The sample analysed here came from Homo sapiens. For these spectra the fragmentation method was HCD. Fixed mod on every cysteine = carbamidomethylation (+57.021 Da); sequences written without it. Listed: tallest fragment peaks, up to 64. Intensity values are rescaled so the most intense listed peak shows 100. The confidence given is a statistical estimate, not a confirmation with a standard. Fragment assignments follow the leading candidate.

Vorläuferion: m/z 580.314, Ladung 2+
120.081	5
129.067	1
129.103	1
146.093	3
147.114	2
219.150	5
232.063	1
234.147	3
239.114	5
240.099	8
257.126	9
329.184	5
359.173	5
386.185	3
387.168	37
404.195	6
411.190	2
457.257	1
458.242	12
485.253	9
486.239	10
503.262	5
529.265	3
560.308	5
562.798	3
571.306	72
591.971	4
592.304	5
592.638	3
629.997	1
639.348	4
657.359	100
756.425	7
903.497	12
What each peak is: y6 = 657.359, precursor-H2O²⁺ = 571.306, b3-NH3 = 387.168, y8 = 903.497, b4-NH3 = 486.239, b4-H2O = 485.253, b2 = 257.126, b2-NH3 = 240.099, y7 = 756.425, b3 = 404.195, b4 = 503.262, y6²⁺ = 329.184, b2-H2O = 239.114, y5 = 560.308, imm F = 120.081, y6-H2O = 639.348, b3-H2O = 386.185, y2 = 234.147, y1 = 147.114, y1-H2O = 129.103
Plausible peptides: {"QQFVPPTQSK": "firm"}
Modified residues: none
Chemical formula: C52H82N14O16
Matched intensity: 86%
Protein match: YY1-associated factor 2 (YAF2, Q8IY57)
Precursor neutral mass: 1158.613 Da